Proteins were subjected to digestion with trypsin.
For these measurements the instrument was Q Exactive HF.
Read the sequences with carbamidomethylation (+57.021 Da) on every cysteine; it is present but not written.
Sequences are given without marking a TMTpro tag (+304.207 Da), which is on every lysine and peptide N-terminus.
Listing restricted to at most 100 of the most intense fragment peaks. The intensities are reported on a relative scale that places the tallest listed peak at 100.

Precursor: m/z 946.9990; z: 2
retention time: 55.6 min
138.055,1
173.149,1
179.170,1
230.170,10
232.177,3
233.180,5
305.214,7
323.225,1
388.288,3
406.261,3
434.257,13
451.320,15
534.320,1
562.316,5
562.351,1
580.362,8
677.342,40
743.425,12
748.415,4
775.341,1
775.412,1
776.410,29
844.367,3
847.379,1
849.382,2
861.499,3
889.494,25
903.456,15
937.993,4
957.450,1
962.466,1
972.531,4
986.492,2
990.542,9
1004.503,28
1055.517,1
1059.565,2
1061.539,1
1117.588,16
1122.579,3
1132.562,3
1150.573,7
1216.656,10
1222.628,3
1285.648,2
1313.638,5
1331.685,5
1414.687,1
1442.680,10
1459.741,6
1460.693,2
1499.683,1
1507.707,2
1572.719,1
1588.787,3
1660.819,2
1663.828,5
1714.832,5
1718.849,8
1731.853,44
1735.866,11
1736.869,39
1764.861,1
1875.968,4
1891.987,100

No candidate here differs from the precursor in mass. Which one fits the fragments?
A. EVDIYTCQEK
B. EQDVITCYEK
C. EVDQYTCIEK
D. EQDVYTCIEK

EQDVITCYEK, choice B.

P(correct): 99%
What each peak is:
m/z 305.214: intact tag
m/z 406.261: a1
m/z 434.257: b1
m/z 451.320: y1
m/z 534.320: a2
m/z 562.316: b2
m/z 562.351: y2-18
m/z 580.362: y2
m/z 677.342: b3
m/z 743.425: y3
m/z 748.415: a4
m/z 776.410: b4
m/z 861.499: a5
m/z 889.494: b5
m/z 903.456: y4
m/z 937.993: precursor-18^2+
m/z 972.531: b6-18
m/z 986.492: y5-18
m/z 990.542: b6
m/z 1004.503: y5
m/z 1117.588: y6
m/z 1122.579: a7
m/z 1132.562: b7-18
m/z 1150.573: b7
m/z 1216.656: y7
m/z 1285.648: a8
m/z 1313.638: b8
m/z 1331.685: y8
m/z 1414.687: a9
m/z 1442.680: b9
m/z 1459.741: y9